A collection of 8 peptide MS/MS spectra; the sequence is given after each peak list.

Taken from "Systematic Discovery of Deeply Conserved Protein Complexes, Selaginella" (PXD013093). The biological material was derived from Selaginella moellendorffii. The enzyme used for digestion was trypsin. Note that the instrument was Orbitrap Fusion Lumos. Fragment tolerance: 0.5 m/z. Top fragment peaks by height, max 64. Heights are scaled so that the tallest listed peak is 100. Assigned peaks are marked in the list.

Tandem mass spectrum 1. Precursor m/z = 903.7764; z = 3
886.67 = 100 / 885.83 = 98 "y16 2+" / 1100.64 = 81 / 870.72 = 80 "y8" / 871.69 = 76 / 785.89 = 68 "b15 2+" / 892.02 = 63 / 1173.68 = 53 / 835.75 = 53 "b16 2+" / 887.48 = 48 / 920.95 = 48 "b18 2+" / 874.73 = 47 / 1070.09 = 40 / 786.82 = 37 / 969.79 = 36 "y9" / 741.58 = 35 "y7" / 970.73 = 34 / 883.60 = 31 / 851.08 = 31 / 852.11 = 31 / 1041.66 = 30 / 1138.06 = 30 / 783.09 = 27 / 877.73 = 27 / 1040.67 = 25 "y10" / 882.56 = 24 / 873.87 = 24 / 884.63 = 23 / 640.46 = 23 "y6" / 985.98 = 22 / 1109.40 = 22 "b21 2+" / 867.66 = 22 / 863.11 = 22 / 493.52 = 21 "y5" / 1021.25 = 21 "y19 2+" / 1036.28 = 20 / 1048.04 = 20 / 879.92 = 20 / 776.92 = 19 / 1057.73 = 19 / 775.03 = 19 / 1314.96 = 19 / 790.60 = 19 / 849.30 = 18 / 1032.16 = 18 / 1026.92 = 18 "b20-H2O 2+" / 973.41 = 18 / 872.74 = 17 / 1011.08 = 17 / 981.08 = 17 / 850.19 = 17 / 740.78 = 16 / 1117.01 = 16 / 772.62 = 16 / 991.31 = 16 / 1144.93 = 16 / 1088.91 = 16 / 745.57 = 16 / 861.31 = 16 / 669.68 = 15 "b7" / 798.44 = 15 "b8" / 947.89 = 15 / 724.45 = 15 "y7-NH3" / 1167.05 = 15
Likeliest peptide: EGQGLIAEAAELMQEVAVETFGAM(+15.99)AK
Match probability: 0.90
Other contenders: none

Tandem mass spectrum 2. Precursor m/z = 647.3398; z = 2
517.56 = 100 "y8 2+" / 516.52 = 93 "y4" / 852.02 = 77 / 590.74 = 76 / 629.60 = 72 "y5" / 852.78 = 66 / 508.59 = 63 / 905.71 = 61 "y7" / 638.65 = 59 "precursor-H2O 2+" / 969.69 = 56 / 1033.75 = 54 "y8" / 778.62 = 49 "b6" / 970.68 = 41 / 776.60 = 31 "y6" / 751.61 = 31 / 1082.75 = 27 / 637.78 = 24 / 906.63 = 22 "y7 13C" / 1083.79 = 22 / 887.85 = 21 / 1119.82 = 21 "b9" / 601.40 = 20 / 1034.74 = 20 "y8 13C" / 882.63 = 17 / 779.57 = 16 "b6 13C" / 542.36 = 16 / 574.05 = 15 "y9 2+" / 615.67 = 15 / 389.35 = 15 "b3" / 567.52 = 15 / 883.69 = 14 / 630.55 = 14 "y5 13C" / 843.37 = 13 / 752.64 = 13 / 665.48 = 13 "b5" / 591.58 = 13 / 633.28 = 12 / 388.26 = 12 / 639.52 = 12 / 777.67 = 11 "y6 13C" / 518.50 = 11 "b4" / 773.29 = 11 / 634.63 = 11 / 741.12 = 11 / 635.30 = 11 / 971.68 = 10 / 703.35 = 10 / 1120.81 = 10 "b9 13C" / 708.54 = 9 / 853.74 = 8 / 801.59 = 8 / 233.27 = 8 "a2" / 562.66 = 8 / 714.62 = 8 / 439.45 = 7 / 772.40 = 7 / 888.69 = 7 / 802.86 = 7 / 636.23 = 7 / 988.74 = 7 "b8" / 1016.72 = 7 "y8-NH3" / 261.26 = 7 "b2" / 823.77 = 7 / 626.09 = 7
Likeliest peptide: FIQEM(+15.99)LPLMR
Match probability: 0.99
Other contenders: none

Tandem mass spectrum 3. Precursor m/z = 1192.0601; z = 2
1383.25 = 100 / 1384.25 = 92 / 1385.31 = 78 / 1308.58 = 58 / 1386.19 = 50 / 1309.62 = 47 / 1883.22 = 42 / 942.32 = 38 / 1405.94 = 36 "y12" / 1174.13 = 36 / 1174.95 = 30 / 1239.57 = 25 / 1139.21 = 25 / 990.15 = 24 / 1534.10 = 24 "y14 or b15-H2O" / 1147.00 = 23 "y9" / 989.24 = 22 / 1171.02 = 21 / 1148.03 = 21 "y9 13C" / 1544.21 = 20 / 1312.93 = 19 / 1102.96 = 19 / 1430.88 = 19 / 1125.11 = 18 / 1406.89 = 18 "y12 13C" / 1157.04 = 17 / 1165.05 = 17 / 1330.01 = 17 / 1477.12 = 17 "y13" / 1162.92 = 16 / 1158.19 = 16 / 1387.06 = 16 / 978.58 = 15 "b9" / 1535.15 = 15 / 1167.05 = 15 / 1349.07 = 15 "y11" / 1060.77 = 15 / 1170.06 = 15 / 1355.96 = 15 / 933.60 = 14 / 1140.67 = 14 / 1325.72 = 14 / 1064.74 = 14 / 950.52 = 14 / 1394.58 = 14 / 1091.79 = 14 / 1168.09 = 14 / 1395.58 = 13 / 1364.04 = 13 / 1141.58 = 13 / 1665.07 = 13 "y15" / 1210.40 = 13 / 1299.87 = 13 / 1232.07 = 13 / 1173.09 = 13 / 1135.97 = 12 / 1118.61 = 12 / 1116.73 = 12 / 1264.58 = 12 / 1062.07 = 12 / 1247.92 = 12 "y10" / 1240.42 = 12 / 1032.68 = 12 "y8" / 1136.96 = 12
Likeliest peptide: MVLFDIMGAGTTNAEFFSFER
Match probability: 0.90
Other contenders: none

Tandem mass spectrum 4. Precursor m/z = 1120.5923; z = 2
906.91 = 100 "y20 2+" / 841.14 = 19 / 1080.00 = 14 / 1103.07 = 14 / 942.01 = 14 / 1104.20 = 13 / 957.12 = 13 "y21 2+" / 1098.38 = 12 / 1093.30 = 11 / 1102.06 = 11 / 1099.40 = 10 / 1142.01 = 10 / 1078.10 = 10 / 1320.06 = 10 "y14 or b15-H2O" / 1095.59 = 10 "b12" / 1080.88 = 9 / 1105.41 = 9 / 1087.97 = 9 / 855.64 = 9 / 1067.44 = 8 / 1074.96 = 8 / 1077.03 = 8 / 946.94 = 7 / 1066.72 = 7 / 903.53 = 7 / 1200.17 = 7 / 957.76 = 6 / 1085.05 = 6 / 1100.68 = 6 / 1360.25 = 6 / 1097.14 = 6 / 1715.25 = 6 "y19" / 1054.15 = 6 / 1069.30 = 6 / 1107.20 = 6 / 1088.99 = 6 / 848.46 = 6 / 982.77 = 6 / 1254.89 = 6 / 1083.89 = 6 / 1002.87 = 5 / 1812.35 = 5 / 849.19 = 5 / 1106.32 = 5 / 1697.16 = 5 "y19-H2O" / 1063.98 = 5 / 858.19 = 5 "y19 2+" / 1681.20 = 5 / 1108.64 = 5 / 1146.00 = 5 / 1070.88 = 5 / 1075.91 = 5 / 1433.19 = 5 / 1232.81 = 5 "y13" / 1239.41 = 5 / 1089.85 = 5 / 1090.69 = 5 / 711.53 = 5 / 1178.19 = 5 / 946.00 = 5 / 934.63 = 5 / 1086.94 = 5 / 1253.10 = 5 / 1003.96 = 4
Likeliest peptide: LVDTPPGGALSSAGNETAASAILK
Match probability: 0.90
Other contenders: none

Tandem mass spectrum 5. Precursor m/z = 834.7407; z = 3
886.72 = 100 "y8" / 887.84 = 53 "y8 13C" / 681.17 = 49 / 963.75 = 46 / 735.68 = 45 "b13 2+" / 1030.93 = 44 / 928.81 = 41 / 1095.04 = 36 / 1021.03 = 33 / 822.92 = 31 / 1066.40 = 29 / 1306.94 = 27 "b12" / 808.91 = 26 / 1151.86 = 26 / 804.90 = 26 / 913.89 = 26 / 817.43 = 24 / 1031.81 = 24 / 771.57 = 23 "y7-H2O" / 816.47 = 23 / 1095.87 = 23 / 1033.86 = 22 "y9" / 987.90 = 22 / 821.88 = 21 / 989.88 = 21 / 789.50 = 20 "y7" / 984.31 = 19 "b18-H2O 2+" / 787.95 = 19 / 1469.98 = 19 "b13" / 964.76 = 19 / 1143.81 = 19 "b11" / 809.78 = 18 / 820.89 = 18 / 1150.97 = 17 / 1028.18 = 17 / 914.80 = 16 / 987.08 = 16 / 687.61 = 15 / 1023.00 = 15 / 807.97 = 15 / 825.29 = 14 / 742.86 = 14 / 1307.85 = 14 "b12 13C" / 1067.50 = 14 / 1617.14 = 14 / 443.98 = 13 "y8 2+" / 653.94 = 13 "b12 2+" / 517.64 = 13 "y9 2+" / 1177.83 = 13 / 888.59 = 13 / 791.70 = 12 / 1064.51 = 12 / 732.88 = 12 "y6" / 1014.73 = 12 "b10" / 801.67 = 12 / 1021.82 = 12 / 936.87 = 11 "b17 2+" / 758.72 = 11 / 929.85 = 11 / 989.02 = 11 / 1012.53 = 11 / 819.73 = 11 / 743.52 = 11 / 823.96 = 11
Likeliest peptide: AALVNDESDVEYYFPGTLTEIR
Match probability: 0.90
Other contenders: none

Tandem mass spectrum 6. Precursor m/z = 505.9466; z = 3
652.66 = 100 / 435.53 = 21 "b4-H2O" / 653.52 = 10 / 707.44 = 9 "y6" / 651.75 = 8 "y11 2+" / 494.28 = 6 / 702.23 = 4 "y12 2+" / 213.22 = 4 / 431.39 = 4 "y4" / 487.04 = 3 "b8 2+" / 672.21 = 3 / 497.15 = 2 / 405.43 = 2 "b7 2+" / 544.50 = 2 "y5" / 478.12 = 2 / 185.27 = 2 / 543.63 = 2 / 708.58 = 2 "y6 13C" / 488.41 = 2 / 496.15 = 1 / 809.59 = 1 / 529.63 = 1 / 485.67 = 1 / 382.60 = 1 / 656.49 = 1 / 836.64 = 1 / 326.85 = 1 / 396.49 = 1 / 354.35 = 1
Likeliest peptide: LTTHQVEYLLNGK
Match probability: 0.90
Other contenders: none

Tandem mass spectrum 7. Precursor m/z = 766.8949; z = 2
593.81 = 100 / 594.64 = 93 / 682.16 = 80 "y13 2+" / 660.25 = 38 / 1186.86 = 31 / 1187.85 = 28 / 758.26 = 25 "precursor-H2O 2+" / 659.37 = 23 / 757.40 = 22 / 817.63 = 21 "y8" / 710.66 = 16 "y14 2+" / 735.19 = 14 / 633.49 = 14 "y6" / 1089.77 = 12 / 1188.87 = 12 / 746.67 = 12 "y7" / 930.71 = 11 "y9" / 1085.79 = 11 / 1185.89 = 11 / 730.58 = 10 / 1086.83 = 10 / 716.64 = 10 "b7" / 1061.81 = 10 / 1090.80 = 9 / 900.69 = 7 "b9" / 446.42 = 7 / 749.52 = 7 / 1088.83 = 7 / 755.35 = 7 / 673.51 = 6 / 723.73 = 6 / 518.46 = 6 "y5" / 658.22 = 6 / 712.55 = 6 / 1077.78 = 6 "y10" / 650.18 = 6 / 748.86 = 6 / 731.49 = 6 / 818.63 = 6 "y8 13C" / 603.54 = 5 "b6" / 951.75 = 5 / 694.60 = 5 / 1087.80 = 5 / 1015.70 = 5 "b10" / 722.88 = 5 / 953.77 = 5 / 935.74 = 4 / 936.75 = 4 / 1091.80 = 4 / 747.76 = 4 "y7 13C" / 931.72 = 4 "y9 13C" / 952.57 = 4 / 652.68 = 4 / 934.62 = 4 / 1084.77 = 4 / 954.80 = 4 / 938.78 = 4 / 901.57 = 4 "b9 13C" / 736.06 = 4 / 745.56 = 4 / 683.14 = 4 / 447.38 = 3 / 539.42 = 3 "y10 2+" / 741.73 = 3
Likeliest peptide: LGPGMM(+15.99)IAIDLNSGK
Match probability: 0.90
Other contenders: LGPGM(+15.99)MIAIDLNSGK - 0.10
Positional isomers that this scan does not fully resolve.

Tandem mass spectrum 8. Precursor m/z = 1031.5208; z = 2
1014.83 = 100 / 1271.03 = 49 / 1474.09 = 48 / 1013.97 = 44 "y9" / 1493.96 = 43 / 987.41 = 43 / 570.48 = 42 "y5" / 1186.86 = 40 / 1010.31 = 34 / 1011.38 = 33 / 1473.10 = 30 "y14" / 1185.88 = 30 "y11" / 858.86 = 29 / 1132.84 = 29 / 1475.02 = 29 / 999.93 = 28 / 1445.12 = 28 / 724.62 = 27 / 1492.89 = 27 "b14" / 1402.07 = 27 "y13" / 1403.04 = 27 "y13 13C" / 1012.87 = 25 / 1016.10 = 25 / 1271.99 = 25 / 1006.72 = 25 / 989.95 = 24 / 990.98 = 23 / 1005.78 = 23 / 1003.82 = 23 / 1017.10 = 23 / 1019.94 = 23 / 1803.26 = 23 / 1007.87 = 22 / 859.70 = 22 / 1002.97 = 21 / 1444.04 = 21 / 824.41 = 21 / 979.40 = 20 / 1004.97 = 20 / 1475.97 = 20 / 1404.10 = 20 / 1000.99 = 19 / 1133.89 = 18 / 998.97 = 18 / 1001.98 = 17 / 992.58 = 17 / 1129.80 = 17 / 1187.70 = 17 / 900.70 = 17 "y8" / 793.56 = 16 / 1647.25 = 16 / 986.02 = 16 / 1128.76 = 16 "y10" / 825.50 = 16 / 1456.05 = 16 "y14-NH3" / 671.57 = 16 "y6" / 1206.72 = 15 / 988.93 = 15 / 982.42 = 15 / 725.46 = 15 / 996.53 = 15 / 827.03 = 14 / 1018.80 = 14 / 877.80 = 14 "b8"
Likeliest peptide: EFITVASEGDLDNTPVINK
Match probability: 0.90
Other contenders: none